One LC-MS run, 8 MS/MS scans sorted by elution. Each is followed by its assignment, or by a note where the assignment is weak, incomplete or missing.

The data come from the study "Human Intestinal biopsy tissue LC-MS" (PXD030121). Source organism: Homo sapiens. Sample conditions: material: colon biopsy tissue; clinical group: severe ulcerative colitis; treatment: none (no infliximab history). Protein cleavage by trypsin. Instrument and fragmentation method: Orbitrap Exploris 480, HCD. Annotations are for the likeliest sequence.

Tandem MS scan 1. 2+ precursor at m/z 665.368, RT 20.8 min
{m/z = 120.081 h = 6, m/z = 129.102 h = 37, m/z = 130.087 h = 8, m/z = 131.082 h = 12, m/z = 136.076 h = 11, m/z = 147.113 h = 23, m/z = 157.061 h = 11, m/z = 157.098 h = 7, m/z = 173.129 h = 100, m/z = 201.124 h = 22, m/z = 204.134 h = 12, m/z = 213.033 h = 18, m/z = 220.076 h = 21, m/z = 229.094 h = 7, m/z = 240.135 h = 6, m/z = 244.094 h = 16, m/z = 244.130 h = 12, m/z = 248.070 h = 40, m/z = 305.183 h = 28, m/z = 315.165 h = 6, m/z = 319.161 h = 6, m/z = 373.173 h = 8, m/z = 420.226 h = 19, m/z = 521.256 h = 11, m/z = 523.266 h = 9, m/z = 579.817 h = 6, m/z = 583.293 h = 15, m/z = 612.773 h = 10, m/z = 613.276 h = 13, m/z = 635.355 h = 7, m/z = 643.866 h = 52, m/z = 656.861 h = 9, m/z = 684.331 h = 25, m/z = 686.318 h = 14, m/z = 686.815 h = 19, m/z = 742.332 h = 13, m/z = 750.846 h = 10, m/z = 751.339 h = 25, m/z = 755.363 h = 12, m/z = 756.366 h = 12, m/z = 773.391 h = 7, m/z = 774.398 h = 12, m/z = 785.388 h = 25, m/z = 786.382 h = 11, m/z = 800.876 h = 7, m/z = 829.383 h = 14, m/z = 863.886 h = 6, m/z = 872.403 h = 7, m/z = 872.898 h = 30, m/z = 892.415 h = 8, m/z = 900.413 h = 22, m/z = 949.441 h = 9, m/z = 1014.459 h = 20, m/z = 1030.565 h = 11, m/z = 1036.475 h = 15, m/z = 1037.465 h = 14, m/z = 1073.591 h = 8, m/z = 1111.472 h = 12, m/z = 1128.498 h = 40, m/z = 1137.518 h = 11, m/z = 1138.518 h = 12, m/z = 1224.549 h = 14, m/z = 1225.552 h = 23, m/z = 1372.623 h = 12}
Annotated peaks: 147.11: y1 +K | 319.16: y3 +GD | 774.40: y7 | 1073.59: y9 +WI | 129.10: y1-H2O | 130.09: y1-NH3 | 244.13: y2-H2O | 240.14: b2-NH3 | 656.86: precursor-NH3^2
Interpretation: KQWINK[+43.0058]AVGDK, probability 40%

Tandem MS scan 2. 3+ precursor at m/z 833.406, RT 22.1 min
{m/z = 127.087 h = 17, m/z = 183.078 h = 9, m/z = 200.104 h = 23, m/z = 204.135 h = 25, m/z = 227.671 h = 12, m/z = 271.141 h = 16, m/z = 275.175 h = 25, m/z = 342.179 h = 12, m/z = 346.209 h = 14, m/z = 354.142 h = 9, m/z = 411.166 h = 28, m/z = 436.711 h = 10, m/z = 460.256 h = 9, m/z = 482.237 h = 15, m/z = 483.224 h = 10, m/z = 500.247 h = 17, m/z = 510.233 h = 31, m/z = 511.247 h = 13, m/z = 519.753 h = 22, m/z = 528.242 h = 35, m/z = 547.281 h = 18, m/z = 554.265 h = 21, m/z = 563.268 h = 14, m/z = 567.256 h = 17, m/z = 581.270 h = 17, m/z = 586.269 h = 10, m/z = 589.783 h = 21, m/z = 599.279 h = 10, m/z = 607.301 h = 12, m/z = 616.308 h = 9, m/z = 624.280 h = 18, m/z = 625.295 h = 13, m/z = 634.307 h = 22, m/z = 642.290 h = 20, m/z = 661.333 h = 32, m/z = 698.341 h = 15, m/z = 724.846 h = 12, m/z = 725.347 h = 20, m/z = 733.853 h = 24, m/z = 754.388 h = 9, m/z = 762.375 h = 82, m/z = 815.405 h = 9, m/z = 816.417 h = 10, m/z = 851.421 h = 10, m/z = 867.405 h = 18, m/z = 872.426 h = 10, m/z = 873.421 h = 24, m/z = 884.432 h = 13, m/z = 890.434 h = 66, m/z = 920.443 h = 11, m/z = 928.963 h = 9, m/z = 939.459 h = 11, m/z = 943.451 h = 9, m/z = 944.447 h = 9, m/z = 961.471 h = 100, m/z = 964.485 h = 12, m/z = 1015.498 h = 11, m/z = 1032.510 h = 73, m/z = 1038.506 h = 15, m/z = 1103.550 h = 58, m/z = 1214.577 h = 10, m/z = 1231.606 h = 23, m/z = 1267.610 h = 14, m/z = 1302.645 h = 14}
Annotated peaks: 204.14: y2 +GK | 275.18: y3 +A | 346.21: y4 +A | 460.26: y5 +N | 547.28: y6 +S | 661.33: y7 +N | 762.38: y8 +T | 890.43: y9 +Q | 961.47: y10 +A | 1032.51: y11 +A | 1103.55: y12 +A | 1231.61: y13 +Q | 616.31: y13^2 | 1302.65: y14 +A | 816.42: y17^2 +K[+43.0058]SA | 928.96: y20^2 +PGA | 528.24: b7 | 642.29: b9 +GG | 867.41: b12 +PGA | 1038.51: b13 +K[+43.0058] | 519.75: b13^2 | 563.27: b14^2 +S | 1267.61: b16 +AA | 634.31: b16^2 | 698.34: b17^2 +Q | 733.85: b18^2 +A | 872.43: y9-H2O | 873.42: y9-NH3 | 436.71: y9-H2O^2 | 943.45: y10-H2O | 944.45: y10-NH3 | 1015.50: y11-NH3 | 1214.58: y13-NH3 | 607.30: y13-H2O^2 | 920.44: y20-NH3^2 | 183.08: b2-H2O | 354.14: b5-H2O | 411.17: b6-H2O | 510.23: b7-H2O | 567.26: b8-H2O | 624.28: b9-H2O | 511.25: b13-NH3^2 | 554.27: b14-H2O^2 | 589.78: b15-H2O^2 | 625.30: b16-H2O^2 | 724.85: b18-H2O^2 | 725.35: b18-NH3^2 | 500.25: a7 | 200.10: internal AQ | 271.14: internal AAQ | 342.18: internal AAQA
Interpretation: EAGGGGVGGPGAK[+43.0058]SAAQAAAQTNSNAAGK, probability 90%

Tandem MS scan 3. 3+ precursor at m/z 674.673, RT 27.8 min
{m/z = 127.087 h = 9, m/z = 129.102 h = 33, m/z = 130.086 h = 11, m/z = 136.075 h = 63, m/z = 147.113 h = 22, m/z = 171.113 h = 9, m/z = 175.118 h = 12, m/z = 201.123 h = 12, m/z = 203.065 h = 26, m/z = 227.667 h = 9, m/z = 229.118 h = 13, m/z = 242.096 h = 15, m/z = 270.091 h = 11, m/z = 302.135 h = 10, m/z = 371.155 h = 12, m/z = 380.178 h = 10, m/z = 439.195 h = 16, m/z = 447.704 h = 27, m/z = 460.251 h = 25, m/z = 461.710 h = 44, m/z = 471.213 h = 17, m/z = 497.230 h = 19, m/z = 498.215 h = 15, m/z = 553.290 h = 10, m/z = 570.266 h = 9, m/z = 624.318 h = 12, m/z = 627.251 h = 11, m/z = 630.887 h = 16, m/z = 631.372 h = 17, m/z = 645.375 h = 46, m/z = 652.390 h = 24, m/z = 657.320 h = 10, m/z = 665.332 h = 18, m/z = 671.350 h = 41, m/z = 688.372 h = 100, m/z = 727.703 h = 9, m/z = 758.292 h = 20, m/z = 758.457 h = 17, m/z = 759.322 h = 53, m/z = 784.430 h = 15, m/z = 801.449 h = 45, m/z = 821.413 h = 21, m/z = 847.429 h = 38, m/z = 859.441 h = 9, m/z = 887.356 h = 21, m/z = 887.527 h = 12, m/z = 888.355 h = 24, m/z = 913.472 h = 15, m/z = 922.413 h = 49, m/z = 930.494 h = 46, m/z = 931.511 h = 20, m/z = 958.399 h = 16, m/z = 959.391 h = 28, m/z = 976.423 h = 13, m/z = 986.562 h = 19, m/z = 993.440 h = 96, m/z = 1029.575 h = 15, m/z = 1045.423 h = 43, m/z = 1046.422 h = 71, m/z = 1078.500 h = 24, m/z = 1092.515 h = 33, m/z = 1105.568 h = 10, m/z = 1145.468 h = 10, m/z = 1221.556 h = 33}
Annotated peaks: 147.11: y1 +K | 460.25: y4 +NQA | 688.37: y6 +GK[+43.0058] | 801.45: y7 +L | 930.49: y8 +E | 1029.58: y9 +V | 380.18: b6^2 | 922.41: b7 +Y | 461.71: b7^2 | 993.44: b8 +A | 497.23: b8^2 | 1092.52: b9 +V | 1221.56: b10 +E | 129.10: y1-H2O | 130.09: y1-NH3 | 201.12: y2-NH3 | 671.35: y6-NH3 | 784.43: y7-NH3 | 913.47: y8-NH3 | 976.42: b8-NH3 | 171.11: internal AV | 229.12: internal VE | 136.08: immonium Y
Interpretation: KLENC[+57.0215]NYAVELGK[+43.0058]NQAK, probability 90%

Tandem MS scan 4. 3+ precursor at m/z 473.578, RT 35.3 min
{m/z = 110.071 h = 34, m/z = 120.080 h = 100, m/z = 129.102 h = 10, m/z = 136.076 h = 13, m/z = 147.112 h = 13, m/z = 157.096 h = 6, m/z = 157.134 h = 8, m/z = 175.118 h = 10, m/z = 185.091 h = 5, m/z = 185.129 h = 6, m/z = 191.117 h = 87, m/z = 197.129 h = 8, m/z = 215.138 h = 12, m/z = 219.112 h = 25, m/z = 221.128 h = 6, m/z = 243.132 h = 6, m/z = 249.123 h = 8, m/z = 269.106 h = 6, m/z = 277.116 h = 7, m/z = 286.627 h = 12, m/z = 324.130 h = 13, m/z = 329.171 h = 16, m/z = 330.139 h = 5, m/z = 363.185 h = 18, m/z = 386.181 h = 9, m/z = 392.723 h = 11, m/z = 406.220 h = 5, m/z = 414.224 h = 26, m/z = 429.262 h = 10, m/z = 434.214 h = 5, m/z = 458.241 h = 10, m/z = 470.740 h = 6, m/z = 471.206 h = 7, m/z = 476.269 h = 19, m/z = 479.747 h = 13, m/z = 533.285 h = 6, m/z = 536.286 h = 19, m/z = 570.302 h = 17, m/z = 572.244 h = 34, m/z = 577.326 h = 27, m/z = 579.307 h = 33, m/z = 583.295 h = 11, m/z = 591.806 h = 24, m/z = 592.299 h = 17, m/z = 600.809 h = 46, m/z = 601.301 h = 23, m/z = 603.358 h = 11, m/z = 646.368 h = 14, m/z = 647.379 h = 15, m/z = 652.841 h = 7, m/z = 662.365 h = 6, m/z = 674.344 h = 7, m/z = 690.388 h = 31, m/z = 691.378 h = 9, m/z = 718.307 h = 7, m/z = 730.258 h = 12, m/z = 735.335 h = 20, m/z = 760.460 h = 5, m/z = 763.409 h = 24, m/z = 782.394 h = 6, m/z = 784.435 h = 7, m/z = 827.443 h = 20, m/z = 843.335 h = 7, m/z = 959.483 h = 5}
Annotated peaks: 175.12: y1 +R | 603.36: y5 | 690.39: y6 +S | 827.44: y7 +H | 414.22: y7^2 | 479.75: y8^2 +M | 536.29: y9^2 +L | 600.81: y10^2 +E | 674.34: y11^2 +F | 219.11: b2 +AF | 470.74: y8-H2O^2 | 591.81: y10-H2O^2 | 592.30: y10-NH3^2 | 191.12: a2 | 215.14: internal EL-CO | 243.13: internal EL | 249.12: internal FE-CO | 269.11: internal MH | 277.12: internal FE | 110.07: immonium H | 120.08: immonium F
Interpretation: AFELMHSGK[+43.0058]SIR, probability 75%

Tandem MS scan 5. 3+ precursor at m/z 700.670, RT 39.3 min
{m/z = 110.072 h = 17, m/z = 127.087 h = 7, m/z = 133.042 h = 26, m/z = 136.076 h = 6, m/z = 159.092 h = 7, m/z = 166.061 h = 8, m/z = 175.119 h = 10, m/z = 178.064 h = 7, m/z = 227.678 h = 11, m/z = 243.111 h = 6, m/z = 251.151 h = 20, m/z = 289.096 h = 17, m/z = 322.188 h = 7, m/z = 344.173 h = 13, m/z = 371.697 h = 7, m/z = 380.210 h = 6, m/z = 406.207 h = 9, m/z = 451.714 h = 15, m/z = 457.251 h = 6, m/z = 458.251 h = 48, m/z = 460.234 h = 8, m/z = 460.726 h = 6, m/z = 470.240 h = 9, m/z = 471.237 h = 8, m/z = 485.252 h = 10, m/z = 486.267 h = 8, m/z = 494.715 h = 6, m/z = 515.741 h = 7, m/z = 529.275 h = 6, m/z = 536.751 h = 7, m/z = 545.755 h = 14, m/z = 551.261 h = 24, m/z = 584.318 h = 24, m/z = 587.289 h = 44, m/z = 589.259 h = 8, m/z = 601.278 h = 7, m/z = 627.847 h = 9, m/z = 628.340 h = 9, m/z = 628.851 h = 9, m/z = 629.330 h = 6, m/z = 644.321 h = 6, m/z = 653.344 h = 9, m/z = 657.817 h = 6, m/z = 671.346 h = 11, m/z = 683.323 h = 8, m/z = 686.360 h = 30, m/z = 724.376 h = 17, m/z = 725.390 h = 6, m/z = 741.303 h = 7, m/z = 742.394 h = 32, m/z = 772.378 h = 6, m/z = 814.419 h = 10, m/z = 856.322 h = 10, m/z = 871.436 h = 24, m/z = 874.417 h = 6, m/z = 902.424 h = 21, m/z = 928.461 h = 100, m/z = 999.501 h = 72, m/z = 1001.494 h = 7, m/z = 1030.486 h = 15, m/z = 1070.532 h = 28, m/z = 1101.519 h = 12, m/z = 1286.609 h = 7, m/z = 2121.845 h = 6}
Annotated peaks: 175.12: y1 +R | 458.25: y3 +PW | 587.29: y4 +E | 686.36: y5 +V | 814.42: y6 +Q | 871.44: y7 +G | 928.46: y8 +G | 999.50: y9 +A | 1070.53: y10 +A | 251.15: b2 +IH | 322.19: b3 +A | 485.25: b4 +Y | 584.32: b5 +V | 671.35: b6 +S | 742.39: b7 +A | 371.70: b7^2 | 902.42: b8 +C[+57.0215] | 451.71: b8^2 | 1030.49: b9 +Q | 515.74: b9^2 | 1101.52: b10 +A | 551.26: b10^2 | 1286.61: b13 +AGG | 344.17: y2-NH3 | 653.34: b6-H2O | 724.38: b7-H2O | 243.11: internal GGQ | 289.10: internal C[+57.0215]Q | 471.24: internal HAYV | 110.07: immonium H | 133.04: immonium C(cam) | 136.08: immonium Y | 159.09: immonium W
Interpretation: IHAYVSAC[+57.0215]QAAGGQVEPWR, probability 99%

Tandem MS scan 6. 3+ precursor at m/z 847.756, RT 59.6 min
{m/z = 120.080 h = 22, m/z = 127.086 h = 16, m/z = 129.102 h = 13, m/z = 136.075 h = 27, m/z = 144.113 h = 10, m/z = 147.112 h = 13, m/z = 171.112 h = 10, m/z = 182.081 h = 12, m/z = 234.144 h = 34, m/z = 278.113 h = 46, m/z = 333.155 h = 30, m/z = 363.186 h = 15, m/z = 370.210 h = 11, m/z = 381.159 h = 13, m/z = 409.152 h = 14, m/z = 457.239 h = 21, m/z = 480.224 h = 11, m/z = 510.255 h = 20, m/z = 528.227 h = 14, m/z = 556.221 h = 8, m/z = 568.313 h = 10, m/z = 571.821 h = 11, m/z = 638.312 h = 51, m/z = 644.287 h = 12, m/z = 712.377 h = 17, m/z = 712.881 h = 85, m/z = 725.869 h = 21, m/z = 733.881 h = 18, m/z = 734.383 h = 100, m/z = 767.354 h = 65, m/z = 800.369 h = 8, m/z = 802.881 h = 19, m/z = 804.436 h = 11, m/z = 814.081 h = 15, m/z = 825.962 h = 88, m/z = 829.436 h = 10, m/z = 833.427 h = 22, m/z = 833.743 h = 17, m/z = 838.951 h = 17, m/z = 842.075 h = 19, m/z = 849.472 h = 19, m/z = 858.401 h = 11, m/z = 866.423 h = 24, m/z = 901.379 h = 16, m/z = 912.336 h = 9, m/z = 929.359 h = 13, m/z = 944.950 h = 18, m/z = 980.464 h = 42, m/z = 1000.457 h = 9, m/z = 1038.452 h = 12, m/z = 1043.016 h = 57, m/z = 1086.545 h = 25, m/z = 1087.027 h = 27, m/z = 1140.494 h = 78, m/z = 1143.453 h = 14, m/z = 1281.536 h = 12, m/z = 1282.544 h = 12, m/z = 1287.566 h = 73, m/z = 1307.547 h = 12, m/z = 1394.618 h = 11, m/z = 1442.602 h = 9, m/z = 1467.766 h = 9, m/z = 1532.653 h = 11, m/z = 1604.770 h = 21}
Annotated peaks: 147.11: y1 +K | 234.14: y2 +S | 901.38: y8 | 1038.45: y9 +H | 1281.54: y11 +NE | 1394.62: y12 +L | 1604.77: y14 +PI | 802.88: y14^2 | 944.95: y17^2 +GVQ | 1043.02: y19^2 +PV | 1086.55: y20^2 +S | 370.21: b3 +TPK[+43.0058] | 457.24: b4 +S | 129.10: y1-H2O | 858.40: y15-NH3^2 | 171.11: a2 | 842.08: precursor-NH3^3 | 409.15: internal TFC[+57.0215] | 120.08: immonium F | 1282.54: y11 13C
Interpretation: TPK[+43.0058]SPVGVQPILNEHTFC[+57.0215]AGMSK, probability 40%

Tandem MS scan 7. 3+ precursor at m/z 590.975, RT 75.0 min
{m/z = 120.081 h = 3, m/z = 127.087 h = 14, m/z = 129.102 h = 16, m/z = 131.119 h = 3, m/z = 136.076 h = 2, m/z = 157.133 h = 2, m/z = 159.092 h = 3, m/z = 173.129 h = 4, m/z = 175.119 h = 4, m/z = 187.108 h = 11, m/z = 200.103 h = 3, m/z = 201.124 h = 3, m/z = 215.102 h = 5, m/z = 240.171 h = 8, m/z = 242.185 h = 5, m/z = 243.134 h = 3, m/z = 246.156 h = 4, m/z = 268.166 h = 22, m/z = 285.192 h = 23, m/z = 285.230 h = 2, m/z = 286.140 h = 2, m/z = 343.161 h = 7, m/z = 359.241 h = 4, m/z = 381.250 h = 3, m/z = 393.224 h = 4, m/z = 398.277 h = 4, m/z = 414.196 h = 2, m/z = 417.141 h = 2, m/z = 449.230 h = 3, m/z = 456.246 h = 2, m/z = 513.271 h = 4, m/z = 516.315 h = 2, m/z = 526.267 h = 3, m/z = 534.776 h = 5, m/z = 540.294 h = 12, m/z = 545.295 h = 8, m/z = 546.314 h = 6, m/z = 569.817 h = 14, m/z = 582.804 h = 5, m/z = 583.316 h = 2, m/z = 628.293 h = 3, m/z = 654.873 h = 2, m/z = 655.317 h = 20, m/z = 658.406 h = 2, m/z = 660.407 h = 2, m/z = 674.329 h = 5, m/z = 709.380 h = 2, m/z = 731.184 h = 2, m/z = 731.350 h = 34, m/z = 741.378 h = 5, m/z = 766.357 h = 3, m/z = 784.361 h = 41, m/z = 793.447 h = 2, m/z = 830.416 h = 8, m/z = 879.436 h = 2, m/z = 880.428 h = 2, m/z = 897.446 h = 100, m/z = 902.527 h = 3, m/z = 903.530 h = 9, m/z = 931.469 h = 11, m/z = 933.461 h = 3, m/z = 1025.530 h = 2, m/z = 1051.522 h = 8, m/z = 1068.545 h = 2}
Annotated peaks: 674.33: y5 | 731.35: y6 +G | 830.42: y7 +V | 931.47: y8 +T | 215.10: b2 +DV | 343.16: b3 +Q | 456.25: b4 +I | 513.27: b5 +G | 628.29: b6 +D | 741.38: b7 +I | 187.11: a2 | 286.14: internal IGD | 414.20: internal QIGD
Interpretation: DVQIGDIVTVGEC[+57.0215]RPL, probability 99%

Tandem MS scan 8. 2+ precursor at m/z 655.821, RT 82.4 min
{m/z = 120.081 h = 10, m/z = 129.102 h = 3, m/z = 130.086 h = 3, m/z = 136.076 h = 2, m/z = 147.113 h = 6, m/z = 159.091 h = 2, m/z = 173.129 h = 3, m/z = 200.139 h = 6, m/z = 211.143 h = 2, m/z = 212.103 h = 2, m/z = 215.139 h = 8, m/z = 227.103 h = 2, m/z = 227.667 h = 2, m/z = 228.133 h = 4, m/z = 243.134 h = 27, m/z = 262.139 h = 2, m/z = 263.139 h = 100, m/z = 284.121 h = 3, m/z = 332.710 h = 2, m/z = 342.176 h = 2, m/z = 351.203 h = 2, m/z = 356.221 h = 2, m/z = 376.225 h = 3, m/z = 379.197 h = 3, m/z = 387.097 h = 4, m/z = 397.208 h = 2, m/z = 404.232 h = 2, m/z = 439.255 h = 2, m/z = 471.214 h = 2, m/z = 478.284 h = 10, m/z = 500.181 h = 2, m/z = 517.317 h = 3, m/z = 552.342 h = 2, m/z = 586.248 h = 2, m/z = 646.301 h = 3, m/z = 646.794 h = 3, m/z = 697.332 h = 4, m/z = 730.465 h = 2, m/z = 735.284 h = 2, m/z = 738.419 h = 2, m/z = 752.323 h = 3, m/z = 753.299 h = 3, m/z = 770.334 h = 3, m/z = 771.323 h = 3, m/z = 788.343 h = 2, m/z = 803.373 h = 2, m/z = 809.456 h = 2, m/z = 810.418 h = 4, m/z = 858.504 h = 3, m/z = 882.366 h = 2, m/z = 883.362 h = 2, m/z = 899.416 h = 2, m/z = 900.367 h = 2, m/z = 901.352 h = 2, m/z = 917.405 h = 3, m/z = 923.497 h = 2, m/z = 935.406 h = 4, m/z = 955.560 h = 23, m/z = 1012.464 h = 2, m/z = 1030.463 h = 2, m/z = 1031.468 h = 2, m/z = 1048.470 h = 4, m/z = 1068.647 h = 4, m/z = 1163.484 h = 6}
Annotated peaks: 263.14: y2 +PF | 376.23: y3 +L | 228.13: b2 +NL | 342.18: b3 +N | 471.21: b4 +E | 586.25: b5 +D | 788.34: b7 +TT | 935.41: b8 +F | 770.33: b7-H2O | 771.32: b7-NH3 | 917.41: b8-H2O | 1031.47: b9-NH3 | 200.14: a2 | 211.14: internal LP | 120.08: immonium F
Interpretation: NLNEDTTFLPF, probability 99%